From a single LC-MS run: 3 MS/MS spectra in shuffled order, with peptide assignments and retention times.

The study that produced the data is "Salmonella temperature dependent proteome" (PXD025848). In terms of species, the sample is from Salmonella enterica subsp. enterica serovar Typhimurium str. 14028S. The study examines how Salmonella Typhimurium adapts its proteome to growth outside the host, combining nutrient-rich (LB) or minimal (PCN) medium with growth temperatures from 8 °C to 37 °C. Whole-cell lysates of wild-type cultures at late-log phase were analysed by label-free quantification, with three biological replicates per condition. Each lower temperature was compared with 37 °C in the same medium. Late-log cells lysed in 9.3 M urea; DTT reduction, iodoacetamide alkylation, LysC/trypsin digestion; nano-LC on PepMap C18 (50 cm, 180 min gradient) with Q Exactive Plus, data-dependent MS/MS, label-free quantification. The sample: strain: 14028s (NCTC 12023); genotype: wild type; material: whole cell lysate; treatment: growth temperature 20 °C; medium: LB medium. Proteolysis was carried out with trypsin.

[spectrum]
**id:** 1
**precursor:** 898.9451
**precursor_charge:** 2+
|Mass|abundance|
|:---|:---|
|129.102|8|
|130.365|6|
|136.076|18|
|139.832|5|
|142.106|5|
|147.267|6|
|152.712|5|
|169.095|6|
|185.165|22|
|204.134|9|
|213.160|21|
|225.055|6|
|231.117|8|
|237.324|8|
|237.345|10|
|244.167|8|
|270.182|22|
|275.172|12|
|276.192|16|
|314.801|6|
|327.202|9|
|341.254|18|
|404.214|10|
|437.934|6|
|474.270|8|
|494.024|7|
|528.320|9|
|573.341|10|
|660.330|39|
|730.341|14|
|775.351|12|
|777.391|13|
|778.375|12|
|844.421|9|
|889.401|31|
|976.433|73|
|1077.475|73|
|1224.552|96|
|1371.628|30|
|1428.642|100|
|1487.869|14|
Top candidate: LVGVGFFTSGGN(deam)GAQEAGK
Conf.: firm, 98%
Peaks accounted for: 129.102 = y1-18 | 185.165 = a2 | 204.134 = y2 | 213.160 = b2 | 270.182 = b3 | 275.172 = y3 | 404.214 = y4 | 573.341 = b6 | 660.330 = y7 | 889.401 = y10 | 976.433 = y11 | 1077.475 = y12 | 1224.552 = y13 | 1371.628 = y14 | 1428.642 = y15
RT: 102.8 min

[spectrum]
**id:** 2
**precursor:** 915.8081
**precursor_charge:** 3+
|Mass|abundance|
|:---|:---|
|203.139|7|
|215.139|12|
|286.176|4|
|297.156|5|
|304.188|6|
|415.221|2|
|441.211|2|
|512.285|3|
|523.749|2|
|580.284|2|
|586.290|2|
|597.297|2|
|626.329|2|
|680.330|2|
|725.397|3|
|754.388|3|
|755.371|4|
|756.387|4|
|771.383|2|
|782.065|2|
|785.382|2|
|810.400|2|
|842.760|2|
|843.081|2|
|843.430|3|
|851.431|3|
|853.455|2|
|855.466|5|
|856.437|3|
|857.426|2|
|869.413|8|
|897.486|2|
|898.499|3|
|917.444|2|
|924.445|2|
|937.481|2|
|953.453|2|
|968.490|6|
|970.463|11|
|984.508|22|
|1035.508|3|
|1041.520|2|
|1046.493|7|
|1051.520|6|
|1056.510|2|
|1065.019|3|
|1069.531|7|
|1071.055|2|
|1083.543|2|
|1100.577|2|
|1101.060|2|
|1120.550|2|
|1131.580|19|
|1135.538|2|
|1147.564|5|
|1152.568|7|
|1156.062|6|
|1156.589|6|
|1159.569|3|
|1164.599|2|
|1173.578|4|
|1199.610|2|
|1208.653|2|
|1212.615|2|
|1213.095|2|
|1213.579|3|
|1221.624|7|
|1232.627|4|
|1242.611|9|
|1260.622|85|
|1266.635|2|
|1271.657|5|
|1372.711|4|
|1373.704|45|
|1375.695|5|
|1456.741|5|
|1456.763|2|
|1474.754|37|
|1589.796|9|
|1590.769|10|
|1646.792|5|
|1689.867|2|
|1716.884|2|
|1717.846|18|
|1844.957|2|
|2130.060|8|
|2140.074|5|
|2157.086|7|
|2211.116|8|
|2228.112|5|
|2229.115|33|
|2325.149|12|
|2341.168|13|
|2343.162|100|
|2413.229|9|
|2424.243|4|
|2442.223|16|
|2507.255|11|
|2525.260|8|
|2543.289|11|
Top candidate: TLAEGQRVEFEITN(deam)GAKGPSAANVTAL
Conf.: good, 95%
Peaks accounted for: 203.139 = y2 | 215.139 = b2 | 286.176 = b3 | 304.188 = y3 | 415.221 = b4 | 441.211 = internal PSAAN | 756.387 = b7 | 855.466 = b8 | 984.508 = b9 | 1035.508 = b20-17(2+) | 1131.580 = b10 | 1212.615 = b24-18(2+) | 1213.095 = b24-17(2+) | 1221.624 = b24(2+) | 1232.627 = a11 | 1242.611 = b11-18 | 1260.622 = b11 | 1271.657 = y14 | 1372.711 = y15 | 1373.704 = b12 | 1456.741 = b13-18 | 1474.754 = b13 | 1589.796 = b14 | 1646.792 = b15 | 1717.846 = b16 | 2140.074 = b21-18 | 2211.116 = b22-18 | 2229.115 = b22 | 2325.149 = b23-18 | 2343.162 = b23 | 2424.243 = b24-18 | 2442.223 = b24 | 2525.260 = b25-18 | 2543.289 = b25
RT: 98.2 min

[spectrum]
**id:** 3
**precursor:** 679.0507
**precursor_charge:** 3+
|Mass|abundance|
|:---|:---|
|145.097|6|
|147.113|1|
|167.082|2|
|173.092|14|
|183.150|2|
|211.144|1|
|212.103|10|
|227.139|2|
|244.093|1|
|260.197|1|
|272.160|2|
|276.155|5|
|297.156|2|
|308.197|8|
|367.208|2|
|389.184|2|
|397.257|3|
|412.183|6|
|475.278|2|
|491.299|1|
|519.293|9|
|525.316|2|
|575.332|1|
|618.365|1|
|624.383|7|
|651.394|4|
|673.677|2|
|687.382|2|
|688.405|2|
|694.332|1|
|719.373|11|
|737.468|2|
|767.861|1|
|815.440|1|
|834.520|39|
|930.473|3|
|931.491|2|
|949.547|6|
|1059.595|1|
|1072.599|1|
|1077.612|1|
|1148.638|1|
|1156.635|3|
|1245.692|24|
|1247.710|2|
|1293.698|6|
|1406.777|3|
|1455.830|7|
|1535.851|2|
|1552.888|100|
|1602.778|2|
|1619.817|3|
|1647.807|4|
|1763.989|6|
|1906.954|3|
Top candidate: TAVPNPPLPAQDPIVQHLK
Conf.: firm, 99%
Peaks accounted for: 145.097 = a2 | 147.113 = y1 | 173.092 = b2 | 183.150 = internal PL-28 | 211.144 = internal PL | 212.103 = internal PN | 244.093 = internal QD | 260.197 = y2 | 272.160 = b3 | 297.156 = internal PAQ | 308.197 = internal PPL | 397.257 = y3 | 412.183 = internal PAQD | 475.278 = y8(2+) | 519.293 = internal PNPPL | 525.316 = y4 | 575.332 = internal PIVQH | 624.383 = y5 | 737.468 = y6 | 834.520 = y7 | 949.547 = y8 | 1059.595 = y9-18 | 1077.612 = y9 | 1148.638 = y10 | 1245.692 = y11 | 1455.830 = y13 | 1535.851 = y14-17 | 1552.888 = y14 | 1763.989 = y16
RT: 90.1 min